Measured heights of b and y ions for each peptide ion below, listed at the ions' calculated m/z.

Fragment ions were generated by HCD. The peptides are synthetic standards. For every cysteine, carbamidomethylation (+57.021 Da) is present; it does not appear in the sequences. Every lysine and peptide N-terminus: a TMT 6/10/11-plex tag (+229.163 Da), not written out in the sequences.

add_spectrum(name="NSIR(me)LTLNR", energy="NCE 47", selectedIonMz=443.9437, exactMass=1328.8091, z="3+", peaks=[(175.12,83,"y1"),(289.16,14,"y2"),(344.21,64,"b1"),(357.73,19,"b4(2+)"),(393.75,2,"y6(2+)"),(402.25,20,"y3"),(414.27,5,"b5(2+)"),(431.25,100,"b2"),(450.29,1,"y7(2+)"),(464.79,7,"b6(2+)"),(493.81,1,"y8(2+)"),(503.29,34,"y4"),(521.33,1,"b7(2+)"),(544.33,20,"b3"),(578.36,2,"b8(2+)"),(616.38,27,"y5"),(714.45,2,"b4")])

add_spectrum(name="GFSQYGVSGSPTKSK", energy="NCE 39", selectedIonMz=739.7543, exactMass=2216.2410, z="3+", peaks=[(287.19,66,"b1"),(376.28,57,"y1"),(410.79,14,"y3(2+)"),(434.26,59,"b2"),(461.31,4,"y4(2+)"),(463.31,61,"y2"),(509.84,100,"y5(2+)"),(521.29,48,"b3"),(553.35,23,"y6(2+)"),(581.86,27,"y7(2+)"),(625.38,42,"y8(2+)"),(649.35,100,"b4"),(674.91,8,"y9(2+)"),(703.42,25,"y10(2+)"),(784.96,18,"y11(2+)"),(812.41,33,"b5"),(820.57,9,"y3"),(848.99,5,"y12(2+)"),(869.44,60,"b6"),(877.98,8,"b13(2+)"),(892.50,10,"y13(2+)"),(966.04,3,"y14(2+)"),(968.50,22,"b7"),(1018.67,32,"y5"),(1055.54,9,"b8"),(1105.70,7,"y6"),(1112.56,8,"b9"),(1162.72,10,"y7"),(1199.59,14,"b10"),(1249.75,22,"y8"),(1405.84,4,"y10")])

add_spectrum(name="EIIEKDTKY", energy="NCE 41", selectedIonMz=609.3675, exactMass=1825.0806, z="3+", peaks=[(182.08,28,"y1"),(359.21,100,"b1"),(472.30,61,"b2"),(539.34,32,"y2"),(556.84,11,"y5(2+)"),(585.38,35,"b3"),(593.86,43,"b6(2+)"),(640.39,77,"y3"),(644.38,15,"b7(2+)"),(677.90,18,"y7(2+)"),(714.42,32,"b4"),(734.44,15,"y8(2+)"),(755.41,31,"y4"),(1241.71,8,"y6")])

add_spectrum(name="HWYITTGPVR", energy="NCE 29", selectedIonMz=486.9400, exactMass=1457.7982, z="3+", peaks=[(175.12,7,"y1"),(184.12,1,"b1(2+)"),(186.12,2,"y3(2+)"),(265.16,2,"y5(2+)"),(277.16,32,"b2(2+)"),(315.68,1,"y6(2+)"),(358.69,45,"b3(2+)"),(367.23,58,"b1"),(371.24,10,"y3"),(415.23,10,"b4(2+)"),(428.26,35,"y4"),(465.76,3,"b5(2+)"),(529.31,50,"y5"),(553.31,62,"b2"),(630.36,100,"y6"),(716.37,64,"b3"),(743.44,42,"y7"),(829.46,11,"b4"),(906.50,9,"y8"),(930.50,2,"b5")])

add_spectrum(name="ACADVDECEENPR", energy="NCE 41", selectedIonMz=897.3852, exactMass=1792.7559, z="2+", peaks=[(175.12,33,"y1"),(272.17,51,"y2"),(301.21,42,"b1"),(386.21,32,"y3"),(461.24,36,"b2"),(515.26,28,"y4"),(532.28,13,"b3"),(644.30,7,"y5"),(647.30,100,"b4"),(746.37,26,"b5"),(804.33,24,"y6"),(861.40,66,"b6"),(933.37,61,"y7"),(990.44,26,"b7"),(1048.40,9,"y8"),(1147.47,36,"y9"),(1150.47,8,"b8"),(1262.50,7,"y10"),(1279.51,9,"b9"),(1333.53,6,"y11"),(1408.56,5,"b10"),(1493.56,7,"y12"),(1522.60,3,"b11")])